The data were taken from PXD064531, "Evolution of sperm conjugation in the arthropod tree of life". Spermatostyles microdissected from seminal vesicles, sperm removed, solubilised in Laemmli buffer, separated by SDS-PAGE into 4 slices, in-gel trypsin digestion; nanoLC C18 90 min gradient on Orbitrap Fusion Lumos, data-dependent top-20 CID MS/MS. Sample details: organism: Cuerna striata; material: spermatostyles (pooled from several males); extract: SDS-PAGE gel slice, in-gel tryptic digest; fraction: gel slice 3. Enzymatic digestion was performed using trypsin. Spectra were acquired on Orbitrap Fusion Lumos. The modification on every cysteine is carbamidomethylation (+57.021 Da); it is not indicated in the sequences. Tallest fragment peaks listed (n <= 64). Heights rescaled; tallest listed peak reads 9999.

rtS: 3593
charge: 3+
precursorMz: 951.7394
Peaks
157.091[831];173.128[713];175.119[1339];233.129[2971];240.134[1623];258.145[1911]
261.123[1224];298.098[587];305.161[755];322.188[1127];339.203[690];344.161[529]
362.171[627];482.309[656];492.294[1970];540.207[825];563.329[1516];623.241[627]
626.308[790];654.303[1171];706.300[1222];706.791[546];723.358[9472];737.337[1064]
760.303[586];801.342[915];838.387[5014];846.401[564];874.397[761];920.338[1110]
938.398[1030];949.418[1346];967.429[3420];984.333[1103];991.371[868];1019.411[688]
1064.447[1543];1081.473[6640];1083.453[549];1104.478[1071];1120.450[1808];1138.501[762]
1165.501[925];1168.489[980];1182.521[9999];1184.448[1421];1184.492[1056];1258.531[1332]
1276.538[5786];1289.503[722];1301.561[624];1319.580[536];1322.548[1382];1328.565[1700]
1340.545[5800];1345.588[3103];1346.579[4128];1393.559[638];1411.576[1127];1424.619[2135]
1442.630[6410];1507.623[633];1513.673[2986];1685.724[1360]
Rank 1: GVTVCHM[Oxidation]HTEGDAPYTNEDCAGIFR
P(correct): 99%
Other contenders: none
Backbone bonds with an ion: 17 of 24
Protein: Acetyl-CoA hydrolase/transferase N-terminal domain-containing protein (g.36013, A0A1B6F135)
Neutral mass: 2852.196 Da
Order not shown by the fragments: G1-T3, V4-H6, T9-E10, G11-D12, G22-I23
Ion assignments: y1 (175.12), y2 (322.19), y4 (492.29), y5 (563.33), y6 (723.36), y7 (838.39), y8 (967.43), y9 (1081.47), y10 (1182.52), y11 (1345.59), y12 (1442.63), y13 (1513.67), y15 (1685.72), b3 (258.15), b6 (654.30), b7 (801.34), b8 (938.40), b10 (1168.49), b12 (1340.55), b13 (1411.58), y2-NH3 (305.16), y8-H2O (949.42), y9-NH3 (1064.45), y10-NH3 (1165.50), y11-NH3 (1328.57), y12-H2O (1424.62), b3-H2O (240.13), b4-H2O (339.20), b7-CH4SO (737.34), b8-CH4SO (874.40), b12-CH4SO (1276.54), b13-H2O (1393.56), a6 (626.31), int. PY-CO (233.13), int. PY (261.12), int. CH (298.10), int. PYT-H2O (344.16), int. PYT (362.17)